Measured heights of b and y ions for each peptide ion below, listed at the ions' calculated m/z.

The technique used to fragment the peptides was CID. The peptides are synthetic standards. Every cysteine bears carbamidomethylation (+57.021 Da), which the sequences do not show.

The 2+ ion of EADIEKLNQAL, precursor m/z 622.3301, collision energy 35
201.087 [40] (b2)
203.139 [100] (y2)
316.114 [70] (b3)
331.198 [60] (y3)
429.198 [100] (b4)
445.241 [120] (y4)
457.235 [30] (b8(2+))
464.777 [50] (y8(2+))
521.264 [310] (b9(2+))
522.290 [100] (y9(2+))
556.783 [999] (b10(2+))
557.809 [240] (y10(2+))
558.325 [240] (y5)
686.420 [220] (y6)
799.420 [140] (b7)
815.462 [330] (y7)
913.463 [130] (b8)
928.546 [80] (y8)
1041.521 [140] (b9)
1043.573 [90] (y9)
1112.558 [30] (b10)

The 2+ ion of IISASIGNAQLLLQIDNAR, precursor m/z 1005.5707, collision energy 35
314.207 [20] (b3)
360.199 [200] (y3)
472.277 [60] (b5)
475.226 [380] (y4)
528.314 [20] (y9(2+))
585.361 [50] (b6)
588.310 [480] (y5)
592.343 [50] (y10(2+))
716.369 [999] (y6)
756.425 [50] (b8)
813.452 [80] (y15(2+))
827.462 [110] (b9)
829.453 [959] (y7)
848.971 [90] (y16(2+))
892.487 [240] (y17(2+))
942.537 [589] (y8)
949.029 [50] (y18(2+))
955.521 [130] (b10)
1055.621 [430] (y9)
1068.605 [180] (b11)
1181.689 [220] (b12)
1183.679 [420] (y10)
1254.716 [150] (y11)
1294.773 [200] (b13)
1368.759 [160] (y12)
1422.832 [150] (b14)
1425.781 [659] (y13)
1535.916 [170] (b15)
1538.865 [110] (y14)
1625.897 [50] (y15)
1650.943 [50] (b16)
1764.985 [30] (b17)
1836.023 [40] (b18)

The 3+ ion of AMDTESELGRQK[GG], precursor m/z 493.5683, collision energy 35
203.085 [60] (b2)
261.156 [10] (y1)
318.112 [20] (b3)
358.214 [20] (y5(2+))
466.251 [30] (y7(2+))
530.773 [20] (y8(2+))
545.315 [10] (y3)
581.297 [90] (y9(2+))
602.337 [50] (y4)
638.810 [999] (y10(2+))
704.330 [70] (y11(2+))
715.421 [10] (y5)
764.277 [10] (b7)

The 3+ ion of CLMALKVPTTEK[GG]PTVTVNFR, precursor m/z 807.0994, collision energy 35
274.122 [60] (b2)
322.187 [10] (y2)
405.162 [110] (b3)
418.735 [10] (y7(2+))
436.230 [30] (y3)
467.261 [90] (y8(2+))
476.200 [70] (b4)
507.777 [20] (b9(2+))
535.299 [40] (y4)
558.301 [20] (b10(2+))
588.330 [170] (y9(2+))
589.284 [100] (b5)
636.346 [160] (y5)
652.852 [20] (y10(2+))
703.375 [60] (y11(2+))
717.379 [100] (b6)
735.415 [130] (y6)
743.891 [330] (b12(2+))
753.899 [70] (y12(2+))
792.418 [50] (b13(2+))
816.447 [200] (b7)
836.462 [70] (y7)
842.942 [30] (b14(2+))
851.960 [40] (y14(2+))
892.476 [40] (b15(2+))
913.500 [30] (b8)
916.007 [140] (y15(2+))
933.515 [999] (y8)
943.000 [40] (b16(2+))
972.549 [110] (y16(2+))
992.534 [10] (b17(2+))
1008.068 [120] (y17(2+))
1014.547 [70] (b9)
1049.555 [20] (b18(2+))
1073.588 [380] (y18(2+))
1115.595 [40] (b10)
1123.090 [20] (b19(2+))
1130.130 [20] (y19(2+))
1175.653 [30] (y9)
1244.638 [80] (b11)
1486.776 [60] (b12)
1603.844 [10] (y13)

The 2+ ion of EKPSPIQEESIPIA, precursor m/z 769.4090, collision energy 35
300.192 [529] (y3)
355.198 [20] (b3)
413.276 [30] (y4)
442.230 [20] (b4)
500.308 [10] (y5)
539.282 [20] (b5)
563.275 [10] (b10(2+))
619.817 [30] (b11(2+))
629.350 [20] (y6)
652.366 [70] (b6)
668.343 [120] (b12(2+))
704.888 [140] (y13(2+))
724.885 [350] (b13(2+))
758.393 [20] (y7)
780.425 [30] (b7)
886.452 [30] (y8)
909.468 [40] (b8)
1038.510 [40] (b9)
1096.589 [20] (y10)
1125.542 [30] (b10)
1238.626 [999] (b11)
1280.673 [100] (y12)

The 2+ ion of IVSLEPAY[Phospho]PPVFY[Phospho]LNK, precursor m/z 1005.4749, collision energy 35
374.240 [30] (y3)
413.276 [20] (b4)
542.318 [150] (b5)
617.269 [30] (y4)
650.774 [20] (y9(2+))
686.293 [20] (y10(2+))
710.408 [20] (b7)
734.819 [130] (y11(2+))
764.338 [80] (y5)
799.341 [90] (y12(2+))
855.883 [50] (y13(2+))
863.406 [20] (y6)
899.399 [100] (y14(2+))
948.933 [50] (y15(2+))
953.438 [390] (b8)
960.459 [70] (y7)
1050.491 [30] (b9)
1057.512 [639] (y8)
1147.543 [30] (b10)
1246.612 [90] (b11)
1300.542 [80] (y9)
1371.579 [20] (y10)
1393.680 [20] (b12)
1468.631 [999] (y11)
1597.674 [20] (y12)
1636.710 [10] (b13)
1749.794 [10] (b14)

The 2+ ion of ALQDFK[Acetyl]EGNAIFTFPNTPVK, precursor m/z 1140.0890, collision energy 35
343.234 [50] (y3)
444.282 [40] (y4)
558.325 [20] (y5)
575.282 [20] (b5)
615.312 [10] (b11(2+))
655.377 [999] (y6)
688.846 [10] (b12(2+))
745.388 [70] (b6)
802.446 [509] (y7)
852.951 [10] (y15(2+))
874.430 [110] (b7)
903.493 [490] (y8)
918.452 [10] (b16(2+))
926.486 [30] (y16(2+))
931.452 [50] (b8)
968.976 [10] (b17(2+))
983.999 [10] (y17(2+))
1045.495 [80] (b9)
1048.028 [80] (y18(2+))
1050.562 [989] (y9)
1104.570 [30] (y19(2+))
1116.532 [270] (b10)
1163.646 [330] (y10)
1229.616 [410] (b11)
1234.683 [210] (y11)
1348.726 [110] (y12)
1376.684 [250] (b12)
1405.747 [370] (y13)
1477.732 [210] (b13)
1534.790 [260] (y14)
1624.801 [450] (b14)
1704.896 [110] (y15)
1835.896 [20] (b16)
1851.964 [30] (y16)
1936.944 [60] (b17)
1966.991 [20] (y17)

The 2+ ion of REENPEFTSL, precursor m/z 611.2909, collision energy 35
219.134 [382] (y2)
320.182 [323] (y3)
378.170 [29] (b6(2+))
415.194 [59] (b3)
451.704 [235] (b7(2+))
467.250 [264] (y4)
502.228 [852] (b8(2+))
529.237 [646] (b4)
545.744 [940] (b9(2+))
693.345 [529] (y6)
755.332 [500] (b6)
807.388 [29] (y7)
902.400 [999] (b7)
1003.448 [940] (b8)
1090.480 [88] (b9)

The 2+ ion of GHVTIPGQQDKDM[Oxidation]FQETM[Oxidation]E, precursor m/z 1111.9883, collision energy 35
395.204 [42] (b4)
396.144 [28] (y3)
508.288 [225] (b5)
525.186 [14] (y4)
653.245 [28] (y5)
790.421 [42] (b8)
800.313 [42] (y6)
849.899 [84] (b15(2+))
858.348 [127] (y14(2+))
914.890 [141] (y15(2+))
918.479 [42] (b9)
947.349 [70] (y7)
964.944 [113] (b17(2+))
965.414 [84] (y16(2+))
1014.948 [84] (y17(2+))
1033.506 [84] (b10)
1038.462 [310] (b18(2+))
1062.375 [239] (y8)
1083.478 [28] (y18(2+))
1161.601 [42] (b11)
1190.470 [98] (y9)
1276.628 [98] (b12)
1305.497 [42] (y10)
1423.663 [98] (b13)
1433.556 [28] (y11)
1570.732 [70] (b14)
1618.636 [28] (y13)
1698.790 [155] (b15)
1715.689 [999] (y14)
1827.833 [42] (b16)
1828.773 [70] (y15)
1929.820 [70] (y16)

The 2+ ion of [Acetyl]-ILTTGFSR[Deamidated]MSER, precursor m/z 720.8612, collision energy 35
269.186 [180] (b2)
304.162 [549] (y2)
370.234 [380] (b3)
391.194 [999] (y3)
457.213 [30] (y7(2+))
460.248 [210] (b8(2+))
471.281 [110] (b4)
522.234 [799] (y4)
528.303 [200] (b5)
536.248 [40] (y9(2+))
569.284 [110] (b10(2+))
586.772 [679] (y10(2+))
643.314 [240] (y11(2+))
675.371 [659] (b6)
679.319 [450] (y5)
762.403 [340] (b7)
766.351 [719] (y6)
913.420 [260] (y7)
919.488 [230] (b8)
970.441 [779] (y8)
1050.529 [470] (b9)
1071.489 [430] (y9)
1137.561 [220] (b10)
1172.536 [30] (y10)

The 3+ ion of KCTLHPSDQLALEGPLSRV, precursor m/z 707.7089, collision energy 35
274.187 [20] (y2)
286.182 [20] (y5(2+))
314.692 [10] (y6(2+))
361.219 [60] (y3)
412.708 [10] (b7(2+))
435.756 [30] (y8(2+))
470.221 [80] (b8(2+))
471.274 [20] (y9(2+))
474.303 [20] (y4)
503.265 [50] (b4)
527.816 [20] (y10(2+))
534.251 [120] (b9(2+))
571.356 [410] (y5)
590.793 [250] (b10(2+))
591.846 [40] (y11(2+))
626.311 [699] (b11(2+))
628.378 [899] (y6)
640.324 [390] (b5)
649.359 [240] (y12(2+))
682.853 [779] (b12(2+))
692.875 [70] (y13(2+))
741.402 [370] (y14(2+))
747.375 [999] (b13(2+))
757.420 [509] (y7)
775.885 [549] (b14(2+))
809.931 [50] (y15(2+))
824.408 [30] (b7)
866.473 [40] (y16(2+))
870.504 [390] (y8)
880.954 [110] (b16(2+))
916.997 [30] (y17(2+))
924.470 [90] (b17(2+))
939.435 [60] (b8)
941.541 [320] (y9)
997.012 [290] (y18(2+))
1002.520 [70] (b18(2+))
1054.625 [50] (y10)
1067.494 [20] (b9)
1180.578 [30] (b10)
1182.684 [40] (y11)
1251.615 [30] (b11)